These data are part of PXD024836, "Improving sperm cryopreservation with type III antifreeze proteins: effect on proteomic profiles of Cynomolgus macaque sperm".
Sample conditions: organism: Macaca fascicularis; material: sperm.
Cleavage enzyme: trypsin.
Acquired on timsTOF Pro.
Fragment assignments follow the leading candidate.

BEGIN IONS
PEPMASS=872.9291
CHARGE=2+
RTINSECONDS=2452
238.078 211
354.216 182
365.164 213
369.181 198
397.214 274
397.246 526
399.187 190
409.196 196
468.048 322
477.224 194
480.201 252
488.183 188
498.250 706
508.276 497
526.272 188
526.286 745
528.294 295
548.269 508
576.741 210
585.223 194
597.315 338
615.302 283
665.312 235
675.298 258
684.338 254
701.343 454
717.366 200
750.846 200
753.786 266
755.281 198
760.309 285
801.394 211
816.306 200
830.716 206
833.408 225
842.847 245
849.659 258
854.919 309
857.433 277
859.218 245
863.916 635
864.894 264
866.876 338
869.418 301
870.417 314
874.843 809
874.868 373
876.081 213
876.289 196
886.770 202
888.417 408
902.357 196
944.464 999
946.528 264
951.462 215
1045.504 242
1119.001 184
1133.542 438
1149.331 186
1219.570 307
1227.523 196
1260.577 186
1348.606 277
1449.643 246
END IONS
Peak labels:
mz,ion
944.464,y8
526.286,b5
498.250,y4
863.916,parent-H2O²⁺
397.246,b4
548.269,PYVTS internal
508.276,b5-H2O
888.417,b9
597.315,y5
870.417,b9-H2O
1219.570,y11
857.433,y7
1348.606,y12
397.214,y3
1449.643,y13
1045.504,y9
801.394,b8
Top hit: PVVTESSTSPYVTSYK
Confidence in the match: very high
Other possibilities: none close
Formula: C78H121N17O28
Calculated monoisotopic mass: 1743.8567 Da
Explained intensity: 39%
Bonds covered: 9 of 15
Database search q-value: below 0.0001
Measured neutral mass: 1743.844 Da
Peptide ends: one end was not made by the enzyme
Residues the ladder does not order: P1-V3, P10-Y11, S14-K16